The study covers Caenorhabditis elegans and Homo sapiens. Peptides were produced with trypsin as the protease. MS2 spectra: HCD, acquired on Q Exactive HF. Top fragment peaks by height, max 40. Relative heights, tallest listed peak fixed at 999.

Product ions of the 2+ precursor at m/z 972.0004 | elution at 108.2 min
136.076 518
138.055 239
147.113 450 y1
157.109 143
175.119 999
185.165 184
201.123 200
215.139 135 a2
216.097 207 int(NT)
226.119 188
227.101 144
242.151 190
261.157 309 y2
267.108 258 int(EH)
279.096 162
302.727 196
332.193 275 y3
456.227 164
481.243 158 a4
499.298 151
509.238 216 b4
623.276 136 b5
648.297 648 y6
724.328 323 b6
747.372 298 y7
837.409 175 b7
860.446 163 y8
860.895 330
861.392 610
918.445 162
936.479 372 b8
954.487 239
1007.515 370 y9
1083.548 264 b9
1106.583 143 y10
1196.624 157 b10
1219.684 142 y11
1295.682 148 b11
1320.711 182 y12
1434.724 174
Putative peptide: IEEHNTLVFIVSNDANK, probability 99%
PTMs: none
Molecular formula: C85H135N23O29
Share of listed intensity explained: 53%
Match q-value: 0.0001
Source protein: Large ribosomal subunit protein uL23A (rpl-23A.1, P48162)
Residues the ladder does not order: I1-H4, S12-D14